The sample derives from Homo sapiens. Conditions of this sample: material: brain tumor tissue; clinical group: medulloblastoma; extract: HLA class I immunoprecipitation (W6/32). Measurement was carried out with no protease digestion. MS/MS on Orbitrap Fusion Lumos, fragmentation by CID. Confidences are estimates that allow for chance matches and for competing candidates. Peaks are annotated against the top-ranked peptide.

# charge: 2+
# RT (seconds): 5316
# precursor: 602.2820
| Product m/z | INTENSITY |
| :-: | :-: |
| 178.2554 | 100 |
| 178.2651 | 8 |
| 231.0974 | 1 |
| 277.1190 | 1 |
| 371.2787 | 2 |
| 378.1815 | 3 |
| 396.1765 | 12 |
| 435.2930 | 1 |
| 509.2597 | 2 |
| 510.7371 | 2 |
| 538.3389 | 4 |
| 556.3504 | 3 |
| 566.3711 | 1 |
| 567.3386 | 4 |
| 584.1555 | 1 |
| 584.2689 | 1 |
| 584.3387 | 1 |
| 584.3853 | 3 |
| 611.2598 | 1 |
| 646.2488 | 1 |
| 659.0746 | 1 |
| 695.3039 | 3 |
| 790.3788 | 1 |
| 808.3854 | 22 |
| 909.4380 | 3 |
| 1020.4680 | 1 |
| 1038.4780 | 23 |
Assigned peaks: {"y3 +TEF": 396.18, "y4 +I": 509.26, "b6": 695.30, "b7 +I": 808.39, "b8 +T": 909.44, "b9 +E": 1038.48, "y2-H2O": 277.12, "b3-H2O": 378.18, "b7-H2O": 790.38, "b9-H2O": 1020.47}
Best match: FTFPSDITEF
Assignment confidence: 90%
Alternative assignments: none in contention
Molecular formula: C58H78N10O18; Monoisotopic mass: 1202.5496 Da; Error: -0.1 ppm; Explained intensity: 34%; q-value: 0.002; Source protein: Nucleolus and neural progenitor protein (NEPRO, Q6NW34); Location: 220-229; Protein's organism: Homo sapiens; Neutral mass: 1202.549 Da; Order not fixed by the main ion series: F1-D6